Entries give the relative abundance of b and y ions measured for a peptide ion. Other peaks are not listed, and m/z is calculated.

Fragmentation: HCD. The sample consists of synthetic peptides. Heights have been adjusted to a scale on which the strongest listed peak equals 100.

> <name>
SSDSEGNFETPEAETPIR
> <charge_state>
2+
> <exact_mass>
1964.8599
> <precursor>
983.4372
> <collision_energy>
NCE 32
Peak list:
175.0713,3 (b2)
175.1190,11 (y1)
290.0983,6 (b3)
377.1303,6 (b4)
385.2558,31 (y3)
486.3035,23 (y4)
506.1729,3 (b5)
563.1943,2 (b6)
615.3461,8 (y5)
677.2373,3 (b7)
686.3832,12 (y6)
815.4258,5 (y7)
824.3057,9 (b8)
912.4785,100 (y8)
953.3483,2 (b9)
1013.5262,39 (y9)
1054.3960,4 (b10)
1142.5688,27 (y10)
1289.6372,15 (y11)
1403.6802,4 (y12)
1460.7015,8 (y13)
$$$$

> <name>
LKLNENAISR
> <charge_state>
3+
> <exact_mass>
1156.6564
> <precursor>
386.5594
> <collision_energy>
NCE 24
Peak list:
175.1190,8 (y1)
188.1212,4 (y3++)
223.6397,2 (y4++)
242.1863,9 (b2)
262.1510,100 (y2)
299.6816,2 (b5++)
355.2704,2 (b3)
356.7030,6 (b6++)
375.2350,74 (y3)
392.2216,4 (b7++)
446.2722,38 (y4)
458.7460,1 (y8++)
469.3133,3 (b4)
522.7935,18 (y9++)
560.3151,11 (y5)
598.3559,8 (b5)
689.3577,3 (y6)
712.3988,8 (b6)
783.4359,9 (b7)
803.4006,3 (y7)
$$$$

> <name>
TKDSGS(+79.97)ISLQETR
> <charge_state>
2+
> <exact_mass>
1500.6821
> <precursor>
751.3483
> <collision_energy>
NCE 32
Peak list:
175.1190,18 (y1)
230.1499,65 (b2)
276.1666,52 (y2)
345.1768,46 (b3)
405.2092,17 (y3)
533.2678,37 (y4)
646.3519,23 (y5)
733.3839,100 (y6)
846.4680,42 (y7)
1157.5198,29 (y10)
1272.5468,20 (y11)
$$$$